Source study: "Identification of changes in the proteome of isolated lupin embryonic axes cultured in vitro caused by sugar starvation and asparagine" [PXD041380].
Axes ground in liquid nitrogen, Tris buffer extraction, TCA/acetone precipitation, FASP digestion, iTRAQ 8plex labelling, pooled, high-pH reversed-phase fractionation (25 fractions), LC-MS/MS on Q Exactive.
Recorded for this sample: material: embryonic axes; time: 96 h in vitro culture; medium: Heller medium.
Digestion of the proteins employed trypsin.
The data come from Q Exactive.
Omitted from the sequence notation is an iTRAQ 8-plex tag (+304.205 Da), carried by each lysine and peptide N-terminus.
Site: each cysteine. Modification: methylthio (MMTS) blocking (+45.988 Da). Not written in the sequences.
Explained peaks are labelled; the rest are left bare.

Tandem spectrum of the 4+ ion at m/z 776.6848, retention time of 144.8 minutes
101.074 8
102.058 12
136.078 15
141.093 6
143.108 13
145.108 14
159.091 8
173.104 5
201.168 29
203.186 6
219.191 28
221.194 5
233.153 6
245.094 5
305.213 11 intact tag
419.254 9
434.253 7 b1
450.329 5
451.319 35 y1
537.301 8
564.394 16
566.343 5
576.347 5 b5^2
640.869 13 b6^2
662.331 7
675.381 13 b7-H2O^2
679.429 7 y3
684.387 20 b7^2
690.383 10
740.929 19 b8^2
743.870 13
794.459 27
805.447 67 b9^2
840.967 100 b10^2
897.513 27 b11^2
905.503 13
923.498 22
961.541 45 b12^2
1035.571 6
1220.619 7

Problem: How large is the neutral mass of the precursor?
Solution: 3102.710 Da, calculated as (m/z − 1.00728) × 4.

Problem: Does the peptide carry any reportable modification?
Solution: No.

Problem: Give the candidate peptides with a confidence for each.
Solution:
#1 EKGVEESLEALQFLENDLK (confident)

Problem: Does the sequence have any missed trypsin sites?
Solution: Number missed: 1, directly after K2.